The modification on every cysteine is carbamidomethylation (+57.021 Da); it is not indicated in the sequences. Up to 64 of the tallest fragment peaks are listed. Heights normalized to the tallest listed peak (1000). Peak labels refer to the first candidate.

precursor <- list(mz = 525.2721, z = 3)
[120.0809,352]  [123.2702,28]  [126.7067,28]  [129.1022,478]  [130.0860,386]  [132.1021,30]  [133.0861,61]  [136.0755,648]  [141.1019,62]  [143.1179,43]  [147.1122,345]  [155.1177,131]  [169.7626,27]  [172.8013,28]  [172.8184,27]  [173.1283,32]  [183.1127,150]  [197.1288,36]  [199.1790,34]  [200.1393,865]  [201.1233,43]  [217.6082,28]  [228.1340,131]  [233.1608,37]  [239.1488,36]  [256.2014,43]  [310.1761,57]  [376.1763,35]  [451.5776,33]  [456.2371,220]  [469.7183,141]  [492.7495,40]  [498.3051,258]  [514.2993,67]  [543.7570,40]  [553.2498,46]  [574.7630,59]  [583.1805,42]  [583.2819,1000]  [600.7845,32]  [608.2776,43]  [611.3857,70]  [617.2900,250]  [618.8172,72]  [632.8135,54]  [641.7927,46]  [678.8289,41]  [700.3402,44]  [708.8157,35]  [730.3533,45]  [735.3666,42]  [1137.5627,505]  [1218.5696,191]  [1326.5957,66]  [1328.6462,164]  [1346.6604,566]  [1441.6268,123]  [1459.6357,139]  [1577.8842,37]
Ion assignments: no assignments
Rank 1: not identified
Precursor neutral mass: 1572.794 Da

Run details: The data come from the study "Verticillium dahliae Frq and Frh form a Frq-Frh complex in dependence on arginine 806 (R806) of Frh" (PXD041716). The sample was obtained from Verticillium dahliae JR2. Recorded for this sample: strain: JR2; material: mycelium; medium: simulated xylem medium; time: 2 days; extract: GFP pull-down eluate. Proteins were digested with trypsin. These spectra were measured on Q Exactive HF. Fragments with a clear isotope pattern were recalculated as singly charged ions.